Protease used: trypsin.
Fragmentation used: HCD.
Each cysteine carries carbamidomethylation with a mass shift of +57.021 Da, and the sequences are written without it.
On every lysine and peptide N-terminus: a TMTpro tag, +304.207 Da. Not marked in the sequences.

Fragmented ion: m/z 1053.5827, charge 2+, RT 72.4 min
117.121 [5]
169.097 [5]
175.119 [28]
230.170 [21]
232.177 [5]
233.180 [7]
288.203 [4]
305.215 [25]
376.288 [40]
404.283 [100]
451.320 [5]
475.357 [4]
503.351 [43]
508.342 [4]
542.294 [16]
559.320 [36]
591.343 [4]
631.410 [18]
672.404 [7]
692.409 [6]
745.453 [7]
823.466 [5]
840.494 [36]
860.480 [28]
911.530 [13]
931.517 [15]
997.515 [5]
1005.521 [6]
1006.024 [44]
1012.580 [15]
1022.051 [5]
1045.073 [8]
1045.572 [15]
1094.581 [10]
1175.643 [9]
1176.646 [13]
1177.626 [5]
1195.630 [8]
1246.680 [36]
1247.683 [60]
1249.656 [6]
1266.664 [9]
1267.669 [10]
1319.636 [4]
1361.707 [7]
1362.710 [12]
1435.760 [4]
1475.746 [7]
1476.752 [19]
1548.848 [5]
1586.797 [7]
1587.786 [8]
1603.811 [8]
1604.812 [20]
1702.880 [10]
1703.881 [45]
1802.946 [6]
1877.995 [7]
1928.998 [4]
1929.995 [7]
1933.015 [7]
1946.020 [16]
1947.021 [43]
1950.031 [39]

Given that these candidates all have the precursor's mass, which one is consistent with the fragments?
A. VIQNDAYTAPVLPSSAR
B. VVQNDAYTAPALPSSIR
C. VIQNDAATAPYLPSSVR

Best fit: B
Ion matches (b and y): 3 for A, 22 for B and 3 for C.

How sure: high
Ion assignments: 175.119 [y1], 288.203 [y2], 559.320 [y5], 672.404 [y6], 840.494 [y8], 911.530 [y9], 1012.580 [y10], 1175.643 [y11], 1246.680 [y12], 1361.707 [y13], 1475.746 [y14], 1603.811 [y15], 1702.880 [y16], 404.283 [b1], 503.351 [b2], 631.410 [b3], 745.453 [b4], 860.480 [b5], 931.517 [b6], 1094.581 [b7], 1195.630 [b8], 1266.664 [b9], 542.294 [y5-NH3], 823.466 [y8-NH3], 1177.626 [b8-H2O], 376.288 [a1], 475.357 [a2], 1045.073 [prec-NH3^2+], 169.097 [internal AP], 305.215 [cleaved tag], 1045.572 [prec-NH3^2+ M+1], 1176.646 [y11 M+1], 1267.669 [b9 M+1]